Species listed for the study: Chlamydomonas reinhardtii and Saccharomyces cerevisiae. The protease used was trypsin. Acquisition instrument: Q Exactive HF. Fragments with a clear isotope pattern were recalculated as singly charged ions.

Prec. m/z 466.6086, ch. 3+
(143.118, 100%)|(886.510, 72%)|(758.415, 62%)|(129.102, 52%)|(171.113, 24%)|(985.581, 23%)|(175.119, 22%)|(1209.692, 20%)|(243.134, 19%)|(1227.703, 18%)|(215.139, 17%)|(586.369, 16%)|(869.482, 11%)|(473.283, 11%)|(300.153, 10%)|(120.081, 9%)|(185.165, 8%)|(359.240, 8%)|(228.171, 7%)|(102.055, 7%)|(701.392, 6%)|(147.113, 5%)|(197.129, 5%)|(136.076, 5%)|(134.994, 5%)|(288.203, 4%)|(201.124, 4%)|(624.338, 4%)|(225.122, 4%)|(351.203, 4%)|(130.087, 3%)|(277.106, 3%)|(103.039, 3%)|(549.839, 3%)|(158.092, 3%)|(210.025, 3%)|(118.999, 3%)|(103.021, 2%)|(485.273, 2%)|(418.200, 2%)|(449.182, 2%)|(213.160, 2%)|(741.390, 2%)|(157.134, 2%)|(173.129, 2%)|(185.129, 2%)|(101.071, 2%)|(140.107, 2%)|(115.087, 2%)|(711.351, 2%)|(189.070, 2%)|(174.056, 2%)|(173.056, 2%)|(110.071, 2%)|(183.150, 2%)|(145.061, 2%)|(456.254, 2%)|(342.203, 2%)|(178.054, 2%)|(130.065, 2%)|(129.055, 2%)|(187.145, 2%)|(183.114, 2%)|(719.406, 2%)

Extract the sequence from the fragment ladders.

The 3+ precursor ion, m/z 466.6086, has neutral mass 1396.804 Da.

y series (read from the C-terminus; start 19.018, water plus a proton):
y1 175.119: +156.101 = R
y2 288.203: +113.084 = L/I
y3 359.240: +71.037 = A
y4 473.283: +114.043 = N
y5 586.369: +113.086 = L/I
y6 701.392: +115.023 = D
y7 758.415: +57.023 = G
y8 886.510: +128.095 = K
y9 985.581: +99.071 = V
y11 1227.703: +242.122 = a gap consistent with E + L/I, or K + N
The last y ion falls 170.11 short of MH+, which corresponds to a gap consistent with A + V, or G + L/I

b ions, from the N-terminus, starting at a proton (1.007):
b2 171.113: +170.106 = a gap consistent with A + V, or G + L/I
b3 300.153: +129.040 = E

Across the two ladders, b 300.153 to the complement of y 985.581: 113.08 = L/I

These steps get as far as (170.106 Da)ELVKGDLNALR, leaving the gaps open. Each L may be isoleucine.

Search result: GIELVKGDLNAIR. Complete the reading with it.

170.106 = GI (calculated 170.106)
Whole peptide: calculated 1396.804 Da, measured 1396.804.

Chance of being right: 0.99
Assignments:
102.06  immonium E
143.12  a2
145.06  int. GD-CO
157.13  int. AI-CO
158.09  y1-NH3
171.11  b2
173.06  int. GD
175.12  y1
185.13  int. AI
185.17  int. LV-CO
213.16  int. LV
215.14  int. IE-CO
225.12  int. IE-H2O
228.17  int. VK
243.13  int. IE
288.20  y2
300.15  b3
342.20  int. ELV
351.20  y6++
359.24  y3
456.25  y4-NH3
473.28  y4
549.84  y10++
586.37  y5
701.39  y6
741.39  y7-NH3
758.42  y7
869.48  y8-NH3
886.51  y8
985.58  y9
1209.69  y11-H2O
1227.70  y11